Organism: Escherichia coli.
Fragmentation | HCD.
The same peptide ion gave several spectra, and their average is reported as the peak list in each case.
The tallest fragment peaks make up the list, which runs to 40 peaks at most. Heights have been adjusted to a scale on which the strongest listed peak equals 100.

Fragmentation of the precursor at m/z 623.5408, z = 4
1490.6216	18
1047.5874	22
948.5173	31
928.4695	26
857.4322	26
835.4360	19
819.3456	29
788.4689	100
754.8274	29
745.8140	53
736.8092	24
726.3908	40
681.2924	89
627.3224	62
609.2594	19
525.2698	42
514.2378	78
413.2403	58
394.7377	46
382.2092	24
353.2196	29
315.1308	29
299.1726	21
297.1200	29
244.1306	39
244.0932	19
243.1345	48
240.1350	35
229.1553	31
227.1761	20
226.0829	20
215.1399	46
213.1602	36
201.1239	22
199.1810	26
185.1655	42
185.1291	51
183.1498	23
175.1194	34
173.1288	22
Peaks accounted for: 175.1194: y1 +R, 514.2378: y4 +SHD, 627.3224: y5 +I, 726.3908: y6 +V, 857.4322: y7 +M, 928.4695: y8 +A, 1490.6216: y11 +PGC(+305.07), 745.8140: y11(2+), 819.3456: y12(2+) +F, 185.1291: b2 +AL, 736.8092: y11-H2O(2+), 297.1200: ENA-H2O internal, 299.1726: NAL internal, 315.1308: ENA internal
Sequence: ALENALLEFPGC(+305.07)AMVISHDR
Certainty: 90%
Modifications: glutathionylation on C12
Explained intensity: 36%